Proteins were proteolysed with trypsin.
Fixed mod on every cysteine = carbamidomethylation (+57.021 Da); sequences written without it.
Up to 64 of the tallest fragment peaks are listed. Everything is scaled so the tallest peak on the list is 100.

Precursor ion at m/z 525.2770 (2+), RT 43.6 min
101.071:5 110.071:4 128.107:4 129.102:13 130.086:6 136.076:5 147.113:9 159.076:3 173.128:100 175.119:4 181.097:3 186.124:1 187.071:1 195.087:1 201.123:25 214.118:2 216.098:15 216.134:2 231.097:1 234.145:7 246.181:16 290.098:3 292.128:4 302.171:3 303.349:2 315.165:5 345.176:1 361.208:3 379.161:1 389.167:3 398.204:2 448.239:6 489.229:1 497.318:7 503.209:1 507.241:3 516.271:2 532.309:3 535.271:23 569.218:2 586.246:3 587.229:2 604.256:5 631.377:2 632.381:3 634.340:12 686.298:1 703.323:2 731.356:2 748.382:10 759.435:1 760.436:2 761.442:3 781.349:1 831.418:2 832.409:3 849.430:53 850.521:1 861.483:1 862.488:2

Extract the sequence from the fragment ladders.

The neutral mass of the precursor (m/z 525.2770, 2+) is 1048.539 Da.

y-ion series, C-terminus onward, starting at 19.018 (water plus a proton):
y1 147.113: +128.095 = K
y2 246.181: +99.068 = V
y3 361.208: +115.027 = D
y4 448.239: +87.031 = S
y5 535.271: +87.032 = S
y6 634.340: +99.069 = V
y7 748.382: +114.042 = N
y8 849.430: +101.048 = T
Intact peptide (MH+) less the final y ion: 200.12 = perhaps L/I + S, or T + V (order unknown)

Stepping through the b ions from the N-terminus, beginning from a proton (1.007):
b2 201.123: +200.116 = perhaps L/I + S, or T + V (order unknown)
b3 302.171: +101.048 = T

The steps fix [200.116]TNVSSDVK, where a mass stands for residues that they leave open.

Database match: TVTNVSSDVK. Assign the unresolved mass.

200.116 Da is TV, whose residues add up to 200.116.
Calculated mass 1048.540 Da; observed 1048.539 Da.

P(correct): 99%
Fragment ions:
a2: 173.128
y8: 849.430
b2: 201.123
y5: 535.271
y2: 246.181
int(TN): 216.098
y1-18: 129.102
y6: 634.340
y7: 748.382
y1: 147.113
y1-17: 130.086
y4: 448.239
int(VTN): 315.165
y3: 361.208
y8-17: 832.409
int(VSSD): 389.167
int(SSD): 290.098
b3: 302.171
y8-18: 831.418
y7-17: 731.356
b4-18: 398.204
prec-18^2+: 516.271
int(NV): 214.118
int(NV-28): 186.124